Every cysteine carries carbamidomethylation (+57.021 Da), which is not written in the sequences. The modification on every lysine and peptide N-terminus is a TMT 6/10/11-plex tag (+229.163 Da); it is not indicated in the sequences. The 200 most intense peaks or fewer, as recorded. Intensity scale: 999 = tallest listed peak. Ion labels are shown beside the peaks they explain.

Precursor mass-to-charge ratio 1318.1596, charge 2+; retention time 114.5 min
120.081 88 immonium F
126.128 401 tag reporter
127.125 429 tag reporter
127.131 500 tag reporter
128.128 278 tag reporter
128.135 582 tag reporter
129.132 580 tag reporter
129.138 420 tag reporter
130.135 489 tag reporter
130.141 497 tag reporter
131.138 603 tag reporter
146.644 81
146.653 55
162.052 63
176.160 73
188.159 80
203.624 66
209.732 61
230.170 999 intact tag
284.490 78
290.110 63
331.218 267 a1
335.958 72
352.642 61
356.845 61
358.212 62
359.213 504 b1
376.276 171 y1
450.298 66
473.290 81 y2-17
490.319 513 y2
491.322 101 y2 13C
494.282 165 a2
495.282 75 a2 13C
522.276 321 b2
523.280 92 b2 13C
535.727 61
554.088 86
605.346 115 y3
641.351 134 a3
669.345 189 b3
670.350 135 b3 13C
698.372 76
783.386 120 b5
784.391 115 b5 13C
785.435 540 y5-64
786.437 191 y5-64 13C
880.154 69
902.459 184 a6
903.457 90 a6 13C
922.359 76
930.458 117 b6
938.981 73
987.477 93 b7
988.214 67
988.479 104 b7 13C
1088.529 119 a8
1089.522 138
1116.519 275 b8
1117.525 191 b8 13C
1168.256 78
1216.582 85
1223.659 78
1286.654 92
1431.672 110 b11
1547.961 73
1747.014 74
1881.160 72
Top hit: EYFGGFGEVESIELPM(+15.99)DNK, confident
Modified residues: oxidation on M16; Monoisotopic mass: 2634.2929 Da; Error: +4.4 ppm; Share of listed intensity explained: 84%; Cleavages seen: 11 of 18; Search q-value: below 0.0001

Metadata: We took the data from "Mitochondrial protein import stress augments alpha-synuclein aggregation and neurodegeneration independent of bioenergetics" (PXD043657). Sample organism: Mus musculus. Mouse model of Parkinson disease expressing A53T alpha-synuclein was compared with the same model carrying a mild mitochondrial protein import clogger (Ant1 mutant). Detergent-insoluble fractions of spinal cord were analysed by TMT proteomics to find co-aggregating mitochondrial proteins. Experimental condition: material: spinal cord, Triton X-100 insoluble fraction; extract: 0.5% Triton X-100 insoluble fraction. The sample was digested using trypsin. The instrument used was Orbitrap Fusion Lumos.